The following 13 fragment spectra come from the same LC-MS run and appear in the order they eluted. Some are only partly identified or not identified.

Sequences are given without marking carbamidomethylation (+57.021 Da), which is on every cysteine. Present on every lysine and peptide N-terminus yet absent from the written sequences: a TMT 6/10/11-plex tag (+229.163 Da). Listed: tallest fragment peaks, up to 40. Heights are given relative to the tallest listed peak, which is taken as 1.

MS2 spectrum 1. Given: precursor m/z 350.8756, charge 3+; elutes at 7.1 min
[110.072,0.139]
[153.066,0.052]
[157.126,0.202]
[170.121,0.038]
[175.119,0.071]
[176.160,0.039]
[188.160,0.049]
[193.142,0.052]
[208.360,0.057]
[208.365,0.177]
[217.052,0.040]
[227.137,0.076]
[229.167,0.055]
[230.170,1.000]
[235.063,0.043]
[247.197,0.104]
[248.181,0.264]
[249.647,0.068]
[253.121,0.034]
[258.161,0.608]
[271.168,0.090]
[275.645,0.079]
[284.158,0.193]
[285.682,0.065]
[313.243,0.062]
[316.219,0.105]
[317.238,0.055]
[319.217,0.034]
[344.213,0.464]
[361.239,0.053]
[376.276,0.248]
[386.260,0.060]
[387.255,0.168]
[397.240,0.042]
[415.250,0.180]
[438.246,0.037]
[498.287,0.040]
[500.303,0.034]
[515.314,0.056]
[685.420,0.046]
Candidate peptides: no peptide assigned

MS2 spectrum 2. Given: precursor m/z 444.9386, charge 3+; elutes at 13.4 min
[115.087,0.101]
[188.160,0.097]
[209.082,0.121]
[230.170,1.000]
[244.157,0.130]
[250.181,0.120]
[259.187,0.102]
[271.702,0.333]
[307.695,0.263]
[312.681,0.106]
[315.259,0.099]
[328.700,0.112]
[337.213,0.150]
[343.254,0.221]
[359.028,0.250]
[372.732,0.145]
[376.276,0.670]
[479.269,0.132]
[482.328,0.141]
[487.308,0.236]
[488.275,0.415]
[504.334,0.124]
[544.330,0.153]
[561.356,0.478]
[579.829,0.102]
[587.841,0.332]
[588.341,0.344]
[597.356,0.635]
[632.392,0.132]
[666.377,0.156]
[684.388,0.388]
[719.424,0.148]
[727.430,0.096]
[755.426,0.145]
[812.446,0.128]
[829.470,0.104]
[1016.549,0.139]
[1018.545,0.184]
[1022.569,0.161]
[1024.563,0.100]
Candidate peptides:
1. IRDSAGQK (99%)
Modifications: only the fixed ones
Theoretical neutral mass: 1331.7927 Da
Explained intensity: 61%
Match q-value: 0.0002
Labelled peaks: 376.276 is y(1), 504.334 is y(2), 561.356 is y(3), 632.392 is y(4), 719.424 is y(5), 343.254 is b(1), 250.181 is b(2)++, 307.695 is b(3)++, 829.470 is b(6), 479.269 is b(7)++, 487.308 is y(2)-NH3, 244.157 is y(2)-NH3++, 544.330 is y(3)-NH3, 482.328 is b(2)-NH3, 597.356 is b(3)-NH3, 684.388 is b(4)-NH3, 755.426 is b(5)-NH3, 812.446 is b(6)-NH3, 315.259 is a(1), 230.170 is tag ion

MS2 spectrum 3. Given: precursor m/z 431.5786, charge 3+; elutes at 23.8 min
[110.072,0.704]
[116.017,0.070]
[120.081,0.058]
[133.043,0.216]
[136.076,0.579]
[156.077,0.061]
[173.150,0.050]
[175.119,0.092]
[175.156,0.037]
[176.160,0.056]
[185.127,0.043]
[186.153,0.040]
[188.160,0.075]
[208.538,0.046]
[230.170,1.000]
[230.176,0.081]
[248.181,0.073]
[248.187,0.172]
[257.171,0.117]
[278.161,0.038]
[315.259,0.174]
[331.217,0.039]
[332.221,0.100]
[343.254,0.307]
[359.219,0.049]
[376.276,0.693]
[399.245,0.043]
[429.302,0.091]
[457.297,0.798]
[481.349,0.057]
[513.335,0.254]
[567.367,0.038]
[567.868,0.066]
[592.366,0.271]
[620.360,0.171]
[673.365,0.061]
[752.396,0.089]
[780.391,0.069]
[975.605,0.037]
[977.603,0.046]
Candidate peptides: unknown

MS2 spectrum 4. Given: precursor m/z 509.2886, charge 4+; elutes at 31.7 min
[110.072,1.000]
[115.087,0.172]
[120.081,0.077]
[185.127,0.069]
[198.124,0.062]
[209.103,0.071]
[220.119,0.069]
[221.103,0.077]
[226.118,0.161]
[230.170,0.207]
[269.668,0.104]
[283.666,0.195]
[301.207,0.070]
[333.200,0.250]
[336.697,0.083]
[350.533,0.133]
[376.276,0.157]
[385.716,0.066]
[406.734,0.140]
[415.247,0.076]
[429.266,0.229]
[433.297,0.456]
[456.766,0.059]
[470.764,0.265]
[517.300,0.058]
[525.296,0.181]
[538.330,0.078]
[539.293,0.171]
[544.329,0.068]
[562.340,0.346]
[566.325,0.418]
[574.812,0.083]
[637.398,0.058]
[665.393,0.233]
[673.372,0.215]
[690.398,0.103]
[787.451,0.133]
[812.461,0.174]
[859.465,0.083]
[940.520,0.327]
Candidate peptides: unknown

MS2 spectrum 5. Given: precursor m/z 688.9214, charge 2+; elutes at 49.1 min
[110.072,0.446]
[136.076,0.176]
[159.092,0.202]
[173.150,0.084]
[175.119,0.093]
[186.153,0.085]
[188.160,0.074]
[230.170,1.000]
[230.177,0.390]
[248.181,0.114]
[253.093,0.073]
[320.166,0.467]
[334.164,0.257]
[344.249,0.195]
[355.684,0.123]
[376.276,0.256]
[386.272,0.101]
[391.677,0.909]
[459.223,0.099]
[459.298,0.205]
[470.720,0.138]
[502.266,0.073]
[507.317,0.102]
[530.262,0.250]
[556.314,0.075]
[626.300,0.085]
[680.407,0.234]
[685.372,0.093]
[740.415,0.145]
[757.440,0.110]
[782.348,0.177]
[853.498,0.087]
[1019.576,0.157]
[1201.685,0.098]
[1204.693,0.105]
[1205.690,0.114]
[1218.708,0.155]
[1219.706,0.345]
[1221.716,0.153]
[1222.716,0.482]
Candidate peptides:
1. RLEEIMK (70%)
2. RLEELMK (20%)
These differ only by I and L, which have the same mass.
Labelled peaks under the best match: 376.276 is y(1), 507.317 is y(2), 386.272 is b(1), 757.440 is b(4), 740.415 is b(4)-NH3, 853.498 is b(5)-NH3, 680.407 is precursor-NH3++, 230.170 is tag ion

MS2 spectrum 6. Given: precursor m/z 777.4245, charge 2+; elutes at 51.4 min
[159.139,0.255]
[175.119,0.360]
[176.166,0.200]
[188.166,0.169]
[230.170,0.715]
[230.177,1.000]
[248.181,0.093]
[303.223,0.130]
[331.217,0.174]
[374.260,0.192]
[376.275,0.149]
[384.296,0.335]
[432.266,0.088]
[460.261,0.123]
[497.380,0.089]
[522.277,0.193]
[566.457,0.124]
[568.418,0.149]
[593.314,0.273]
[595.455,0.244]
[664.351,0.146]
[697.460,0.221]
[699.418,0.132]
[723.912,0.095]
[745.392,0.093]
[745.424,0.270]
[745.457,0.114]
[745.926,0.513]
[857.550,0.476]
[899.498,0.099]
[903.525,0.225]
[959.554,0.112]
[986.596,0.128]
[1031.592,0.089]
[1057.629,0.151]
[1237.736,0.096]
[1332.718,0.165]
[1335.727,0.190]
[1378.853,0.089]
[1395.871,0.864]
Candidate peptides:
1. TETM[+15.9949]TVSSLAIR (90%)
Modifications: oxidation on M4
Theoretical neutral mass: 1552.8333 Da
Explained intensity: 22%
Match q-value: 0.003
Labelled peaks: 175.119 is y(1), 745.457 is y(7), 331.217 is b(1), 460.261 is b(2), 745.392 is b(5)-CH4SO, 303.223 is a(1), 432.266 is a(2), 745.424 is precursor-CH4SO++, 230.170 is tag ion

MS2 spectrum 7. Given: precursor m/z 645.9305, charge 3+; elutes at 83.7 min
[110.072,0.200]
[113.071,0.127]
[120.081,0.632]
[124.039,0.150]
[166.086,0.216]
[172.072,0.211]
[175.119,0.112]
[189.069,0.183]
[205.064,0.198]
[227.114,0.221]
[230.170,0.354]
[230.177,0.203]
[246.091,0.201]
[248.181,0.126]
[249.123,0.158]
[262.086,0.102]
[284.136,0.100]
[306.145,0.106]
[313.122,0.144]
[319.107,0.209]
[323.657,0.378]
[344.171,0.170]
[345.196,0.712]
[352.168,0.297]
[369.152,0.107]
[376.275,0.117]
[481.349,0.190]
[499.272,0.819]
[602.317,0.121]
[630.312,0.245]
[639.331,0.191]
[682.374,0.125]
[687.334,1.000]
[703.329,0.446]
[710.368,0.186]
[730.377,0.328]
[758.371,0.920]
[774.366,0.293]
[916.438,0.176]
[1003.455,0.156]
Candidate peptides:
1. DPGMGAMGGMGGGM[+15.9949]GGGM[+15.9949]F (40%)
2. DPGMGAMGGM[+15.9949]GGGMGGGM[+15.9949]F (40%)
Too few site-determining ions to place the modification firmly.
Labelled peaks under the best match: 166.086 is y(1), 313.122 is y(2), 345.196 is b(1), 499.272 is b(3), 630.312 is b(4), 687.334 is b(5), 758.371 is b(6), 1003.455 is b(9), 249.123 is y(2)-CH4SO, 306.145 is y(3)-CH4SO, 602.317 is a(4), 730.377 is a(6), 172.072 is int. GGG, 189.069 is int. GM, 205.064 is int. GM[+15.9949], 246.091 is int. GMG, 262.086 is int. GGM[+15.9949], 319.107 is int. GGGM[+15.9949], 120.081 is imm(F), 230.170 is tag ion

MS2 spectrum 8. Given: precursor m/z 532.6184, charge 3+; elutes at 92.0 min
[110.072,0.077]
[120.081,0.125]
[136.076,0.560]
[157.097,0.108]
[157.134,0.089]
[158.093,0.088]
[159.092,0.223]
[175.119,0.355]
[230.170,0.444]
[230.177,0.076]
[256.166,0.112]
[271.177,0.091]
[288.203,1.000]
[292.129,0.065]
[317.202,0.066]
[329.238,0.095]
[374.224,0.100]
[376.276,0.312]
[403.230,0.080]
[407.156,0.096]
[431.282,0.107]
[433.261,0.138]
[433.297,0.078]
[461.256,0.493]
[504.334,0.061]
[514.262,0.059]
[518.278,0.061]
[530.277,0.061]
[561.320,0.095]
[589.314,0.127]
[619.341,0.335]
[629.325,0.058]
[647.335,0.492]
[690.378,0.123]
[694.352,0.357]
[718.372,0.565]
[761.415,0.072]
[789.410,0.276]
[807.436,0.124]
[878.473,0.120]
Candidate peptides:
1. SGSWAAIYQDIR (99%)
Modifications: only the fixed ones
Theoretical neutral mass: 1594.8306 Da
Explained intensity: 82%
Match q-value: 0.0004
Labelled peaks: 175.119 is y(1), 288.203 is y(2), 403.230 is y(3), 694.352 is y(5), 807.436 is y(6), 878.473 is y(7), 317.202 is b(1), 374.224 is b(2), 461.256 is b(3), 647.335 is b(4), 718.372 is b(5), 789.410 is b(6), 158.093 is y(1)-NH3, 271.177 is y(2)-NH3, 514.262 is y(4)-NH3, 629.325 is b(4)-H2O, 433.261 is a(3), 619.341 is a(4), 690.378 is a(5), 761.415 is a(6), 256.166 is int. AAI, 292.129 is int. YQ, 407.156 is int. YQD, 136.076 is imm(Y), 159.092 is imm(W), 230.170 is tag ion

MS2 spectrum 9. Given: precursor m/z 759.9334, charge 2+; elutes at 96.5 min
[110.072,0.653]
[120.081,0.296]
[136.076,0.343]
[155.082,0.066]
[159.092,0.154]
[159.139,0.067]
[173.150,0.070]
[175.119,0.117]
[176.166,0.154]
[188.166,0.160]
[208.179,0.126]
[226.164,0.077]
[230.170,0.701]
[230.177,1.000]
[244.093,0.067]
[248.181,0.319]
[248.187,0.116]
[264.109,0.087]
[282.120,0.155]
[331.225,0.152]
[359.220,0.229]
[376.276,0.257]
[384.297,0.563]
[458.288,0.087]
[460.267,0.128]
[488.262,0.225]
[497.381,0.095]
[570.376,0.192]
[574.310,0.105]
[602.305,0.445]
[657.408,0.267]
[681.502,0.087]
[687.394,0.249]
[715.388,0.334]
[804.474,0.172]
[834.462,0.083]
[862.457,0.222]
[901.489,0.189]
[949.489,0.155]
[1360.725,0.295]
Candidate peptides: none found

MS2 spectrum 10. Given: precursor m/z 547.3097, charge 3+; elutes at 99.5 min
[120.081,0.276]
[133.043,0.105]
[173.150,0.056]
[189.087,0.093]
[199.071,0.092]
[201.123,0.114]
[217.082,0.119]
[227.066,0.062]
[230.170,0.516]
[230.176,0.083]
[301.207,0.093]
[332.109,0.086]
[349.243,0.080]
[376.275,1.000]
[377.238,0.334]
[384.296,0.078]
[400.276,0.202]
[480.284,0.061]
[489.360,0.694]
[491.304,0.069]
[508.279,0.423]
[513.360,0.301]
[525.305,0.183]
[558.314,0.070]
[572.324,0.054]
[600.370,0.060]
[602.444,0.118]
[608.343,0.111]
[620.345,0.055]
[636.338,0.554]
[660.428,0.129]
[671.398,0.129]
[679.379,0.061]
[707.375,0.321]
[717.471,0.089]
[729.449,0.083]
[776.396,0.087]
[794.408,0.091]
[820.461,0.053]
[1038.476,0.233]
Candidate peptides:
1. FMQASEDLLK (99%)
Modifications: only the fixed ones
Theoretical neutral mass: 1638.9057 Da
Explained intensity: 75%
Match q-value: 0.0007
Labelled peaks: 376.275 is y(1), 489.360 is y(2), 602.444 is y(3), 717.471 is y(4), 377.238 is b(1), 508.279 is b(2), 636.338 is b(3), 707.375 is b(4), 794.408 is b(5), 1038.476 is b(7), 558.314 is y(8)-NH3++, 776.396 is b(5)-H2O, 349.243 is a(1), 480.284 is a(2), 608.343 is a(3), 679.379 is a(4), 820.461 is precursor++, 189.087 is int. SE-CO, 199.071 is int. SE-H2O, 217.082 is int. SE, 332.109 is int. SED, 120.081 is imm(F), 230.170 is tag ion

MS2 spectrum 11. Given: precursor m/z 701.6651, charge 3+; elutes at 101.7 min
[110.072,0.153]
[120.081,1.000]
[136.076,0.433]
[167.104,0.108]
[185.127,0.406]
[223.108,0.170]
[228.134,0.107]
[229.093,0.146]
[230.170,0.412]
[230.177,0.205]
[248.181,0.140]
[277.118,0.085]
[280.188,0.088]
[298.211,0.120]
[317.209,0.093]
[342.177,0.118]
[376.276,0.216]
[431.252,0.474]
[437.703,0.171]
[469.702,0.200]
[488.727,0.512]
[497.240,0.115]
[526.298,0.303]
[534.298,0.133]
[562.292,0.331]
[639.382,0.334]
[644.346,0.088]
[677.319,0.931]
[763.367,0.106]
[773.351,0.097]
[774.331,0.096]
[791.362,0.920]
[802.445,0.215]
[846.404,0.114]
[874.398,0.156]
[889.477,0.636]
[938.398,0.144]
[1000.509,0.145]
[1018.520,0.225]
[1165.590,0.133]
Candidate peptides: unknown

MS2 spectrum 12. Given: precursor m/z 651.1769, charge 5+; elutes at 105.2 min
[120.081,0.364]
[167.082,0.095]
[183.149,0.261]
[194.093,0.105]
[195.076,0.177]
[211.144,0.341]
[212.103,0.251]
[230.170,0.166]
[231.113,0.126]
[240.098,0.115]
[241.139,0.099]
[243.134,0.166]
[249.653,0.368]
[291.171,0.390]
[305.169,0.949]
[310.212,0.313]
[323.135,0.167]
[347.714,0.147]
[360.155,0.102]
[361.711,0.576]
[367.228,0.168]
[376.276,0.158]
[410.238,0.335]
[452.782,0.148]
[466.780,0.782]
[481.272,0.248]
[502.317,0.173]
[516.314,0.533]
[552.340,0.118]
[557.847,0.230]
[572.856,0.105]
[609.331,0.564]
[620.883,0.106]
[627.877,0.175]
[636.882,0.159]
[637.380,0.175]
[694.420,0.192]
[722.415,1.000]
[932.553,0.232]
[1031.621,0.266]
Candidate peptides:
1. LKGEIDASVPELEGDLRGPQVDVK (60%)
Labelled peaks: 376.276 is y(1), 620.883 is y(9)++, 557.847 is b(6)++, 636.882 is b(8)++, 627.877 is b(8)-H2O++, 230.170 is tag ion, 637.380 is b(8)++ iso1

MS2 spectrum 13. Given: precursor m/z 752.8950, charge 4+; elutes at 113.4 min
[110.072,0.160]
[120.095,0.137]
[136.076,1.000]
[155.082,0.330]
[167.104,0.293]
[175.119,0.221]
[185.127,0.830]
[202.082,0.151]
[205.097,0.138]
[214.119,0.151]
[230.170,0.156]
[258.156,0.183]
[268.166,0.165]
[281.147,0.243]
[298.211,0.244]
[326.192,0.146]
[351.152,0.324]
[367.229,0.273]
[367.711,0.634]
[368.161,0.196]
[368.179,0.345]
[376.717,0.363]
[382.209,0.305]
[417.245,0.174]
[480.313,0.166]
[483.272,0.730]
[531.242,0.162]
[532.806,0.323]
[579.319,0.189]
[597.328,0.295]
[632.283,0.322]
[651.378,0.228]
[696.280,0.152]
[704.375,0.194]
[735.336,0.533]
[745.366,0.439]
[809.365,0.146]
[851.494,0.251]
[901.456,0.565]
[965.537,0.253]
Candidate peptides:
1. HLGNTVNVEVDAAPGLNLGVIMNEM[+15.9949]R (55%)
2. HLGNTVNVEVDAAPGLNLGVIM[+15.9949]NEMR (35%)
Too few site-determining ions to place the modification firmly.
Labelled peaks under the best match: 175.119 is y(1), 696.280 is y(5), 809.365 is y(6), 367.229 is b(1), 480.313 is b(2), 651.378 is b(4), 326.192 is b(4)++, 376.717 is b(5)++, 851.494 is b(6), 965.537 is b(7), 483.272 is b(7)++, 532.806 is b(8)++, 597.328 is b(9)++, 704.375 is b(11)++, 258.156 is y(2)-CH4SO, 632.283 is y(5)-CH4SO, 745.366 is y(6)-CH4SO, 901.456 is y(8)-CH4SO, 367.711 is b(5)-H2O++, 417.245 is b(6)-H2O++, 268.166 is int. PGL, 382.209 is int. PGLN, 110.072 is imm(H), 230.170 is tag ion

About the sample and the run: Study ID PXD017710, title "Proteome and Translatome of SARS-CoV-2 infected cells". The sample comes from Homo sapiens. Methanol/chloroform precipitation, urea lysis, LysC/trypsin digestion, C18 SepPak desalting, TMT labelling, pooling, high-pH reversed-phase fractionation (8 fractions); Q Exactive HF. Digestion of the proteins employed trypsin. Instrument and fragmentation method: Q Exactive HF, HCD.